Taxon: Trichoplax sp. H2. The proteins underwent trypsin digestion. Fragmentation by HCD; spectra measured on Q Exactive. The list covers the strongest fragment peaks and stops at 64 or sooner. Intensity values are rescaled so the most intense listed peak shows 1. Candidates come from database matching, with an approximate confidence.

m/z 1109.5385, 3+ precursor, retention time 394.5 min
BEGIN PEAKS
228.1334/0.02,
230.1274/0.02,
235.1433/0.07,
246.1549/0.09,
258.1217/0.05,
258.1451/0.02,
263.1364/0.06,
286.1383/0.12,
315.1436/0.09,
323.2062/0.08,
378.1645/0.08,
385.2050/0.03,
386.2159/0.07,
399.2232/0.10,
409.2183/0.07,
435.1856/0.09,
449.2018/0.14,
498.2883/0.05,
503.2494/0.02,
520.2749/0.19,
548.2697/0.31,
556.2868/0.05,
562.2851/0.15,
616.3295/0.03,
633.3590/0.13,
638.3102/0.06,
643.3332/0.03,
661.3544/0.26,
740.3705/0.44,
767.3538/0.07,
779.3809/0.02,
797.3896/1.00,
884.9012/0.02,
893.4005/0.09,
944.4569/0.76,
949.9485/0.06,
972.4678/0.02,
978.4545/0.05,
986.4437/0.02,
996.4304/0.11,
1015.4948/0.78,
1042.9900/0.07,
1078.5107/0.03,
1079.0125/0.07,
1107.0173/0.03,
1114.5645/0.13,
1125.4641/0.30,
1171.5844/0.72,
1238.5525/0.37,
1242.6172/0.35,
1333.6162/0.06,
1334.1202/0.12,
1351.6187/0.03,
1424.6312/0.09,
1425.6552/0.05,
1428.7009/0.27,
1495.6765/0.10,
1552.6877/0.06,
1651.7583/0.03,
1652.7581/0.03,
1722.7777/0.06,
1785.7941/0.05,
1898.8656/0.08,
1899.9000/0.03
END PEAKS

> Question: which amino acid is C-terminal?
Arginine, symbol R.

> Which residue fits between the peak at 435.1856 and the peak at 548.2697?
The difference is 113.0841, which corresponds to leucine or isoleucine (L/I), residue mass 113.0841.

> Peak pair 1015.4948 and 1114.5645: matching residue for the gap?
It works out to 99.0697, which fits valine (V) (residue mass 99.0684).

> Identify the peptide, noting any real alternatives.
  YVDGIIPPKEADENDEIWAGVAFGPSFYAR, almost certain

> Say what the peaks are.
228.1334 (internal AGV), 230.1274 (internal WA-CO), 235.1433 (a2), 246.1549 (y2), 258.1217 (internal WA), 258.1451 (internal KE), 263.1364 (b2), 286.1383 (internal DGI), 315.1436 (internal WAG), 323.2062 (internal PPK), 378.1645 (b3), 385.2050 (internal VDGI), 399.2232 (internal DGII), 409.2183 (y3), 435.1856 (b4), 520.2749 (a5), 548.2697 (b5), 556.2868 (y4), 633.3590 (a6), 638.3102 (internal PPKEAD), 661.3544 (b6), 740.3705 (y6), 779.3809 (y7-H2O), 797.3896 (y7), 884.9012 (b16-NH3 2+), 893.4005 (b16 2+), 944.4569 (y8), 949.9485 (b17 2+), 1015.4948 (y9), 1042.9900 (b18 2+), 1078.5107 (b19 2+), 1079.0125 (b19 2+ 13C), 1107.0173 (b20 2+), 1114.5645 (y10), 1171.5844 (y11), 1242.6172 (y12), 1333.6162 (y24 2+), 1334.1202 (b25-NH3 2+), 1428.7009 (y13), 1785.7941 (b16), 1899.9000 (y17)

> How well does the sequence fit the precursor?
Calculated m/z 1109.5383 implies an error of +0.2 ppm.